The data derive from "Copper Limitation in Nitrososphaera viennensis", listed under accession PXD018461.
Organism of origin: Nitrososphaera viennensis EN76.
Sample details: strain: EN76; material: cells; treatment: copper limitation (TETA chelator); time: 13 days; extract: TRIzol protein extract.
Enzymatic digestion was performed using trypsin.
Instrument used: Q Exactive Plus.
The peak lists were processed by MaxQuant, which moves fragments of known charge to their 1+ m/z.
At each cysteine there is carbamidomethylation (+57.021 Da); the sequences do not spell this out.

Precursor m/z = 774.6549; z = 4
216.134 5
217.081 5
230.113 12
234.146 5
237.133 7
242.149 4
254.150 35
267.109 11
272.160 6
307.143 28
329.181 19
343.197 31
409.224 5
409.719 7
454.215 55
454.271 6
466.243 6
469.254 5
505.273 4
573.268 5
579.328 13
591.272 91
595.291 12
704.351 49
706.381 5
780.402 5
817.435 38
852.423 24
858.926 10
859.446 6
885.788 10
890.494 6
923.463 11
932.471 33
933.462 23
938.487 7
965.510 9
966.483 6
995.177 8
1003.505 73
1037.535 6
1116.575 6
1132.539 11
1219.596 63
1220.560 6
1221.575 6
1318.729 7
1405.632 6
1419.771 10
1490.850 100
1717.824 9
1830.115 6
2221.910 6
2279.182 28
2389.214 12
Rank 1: ISAAVHESGLASKKPTLWSEADILHFCK [confident, 99%]
Mods: only the fixed ones | Molecular formula: C139H219N37O41S | Matched intensity: 68% | Backbone bonds with an ion: 16 of 27 | Protein: GTP binding protein (NVIE_013600, A0A060HG46) | Taxon: Nitrososphaera viennensis | Measured neutral mass: 3094.590 Da
Marked peaks:
  591.272 y4
  1003.505 y8
  1219.596 y10
  454.215 y3
  704.351 y5
  817.435 y6
  254.150 b3-H2O
  932.471 y7
  343.197 b4
  307.143 y2
  2279.182 b22
  852.423 b9
  329.181 internal SAAV
  579.328 b6
  230.113 internal SAA
  267.109 internal HE
  1132.539 y9
  858.926 y14²⁺
  965.510 b10
  272.160 b3
  1405.632 y11
  216.134 internal SK
  409.224 y6²⁺
  217.081 internal ES
  242.149 internal AAV